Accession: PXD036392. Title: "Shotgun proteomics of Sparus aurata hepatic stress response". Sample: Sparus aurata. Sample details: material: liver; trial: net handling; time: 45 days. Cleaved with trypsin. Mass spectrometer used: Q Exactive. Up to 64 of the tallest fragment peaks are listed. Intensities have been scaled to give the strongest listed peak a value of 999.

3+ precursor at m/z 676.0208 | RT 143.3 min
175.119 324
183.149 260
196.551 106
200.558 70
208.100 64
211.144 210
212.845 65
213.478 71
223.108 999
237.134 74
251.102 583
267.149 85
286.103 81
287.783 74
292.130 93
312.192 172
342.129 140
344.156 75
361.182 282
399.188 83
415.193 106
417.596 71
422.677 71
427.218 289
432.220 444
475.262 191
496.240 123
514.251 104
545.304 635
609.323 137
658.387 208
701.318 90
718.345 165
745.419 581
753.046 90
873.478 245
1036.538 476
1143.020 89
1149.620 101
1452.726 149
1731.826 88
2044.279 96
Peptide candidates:
  SYIPLTDSIYQSILAGER, confident, 99%
Modifications: none
Elemental formula: C91H144N22O30
Calculated mass: 2025.0419 Da
Precursor mass error: -0.6 ppm
Backbone bonds with an ion: 11 of 17
Protein's organism: Sparus aurata
Residues the ladder does not order: S1-Y2, I3-L5, T6-S8, G16-E17
Annotation:
175.119 324 y1
183.149 260 int. IP-CO
196.551 106 ?
200.558 70 ?
208.100 64 y4-NH3++
211.144 210 int. IP
212.845 65 ?
213.478 71 ?
223.108 999 a2
237.134 74 ?
251.102 583 b2
267.149 85 ?
286.103 81 ?
287.783 74 ?
292.130 93 int. YQ
312.192 172 int. PLT
342.129 140 ?
344.156 75 y3-NH3
361.182 282 y3
399.188 83 ?
415.193 106 y4-NH3
417.596 71 ?
422.677 71 ?
427.218 289 int. PLTD
432.220 444 y4
475.262 191 ?
496.240 123 ?
514.251 104 int. PLTDS
545.304 635 y5
609.323 137 ?
658.387 208 y6
701.318 90 ?
718.345 165 ?
745.419 581 y7
753.046 90 ?
873.478 245 y8
1036.538 476 y9
1143.020 89 ?
1149.620 101 y10
1452.726 149 y13
1731.826 88 ?
2044.279 96 ?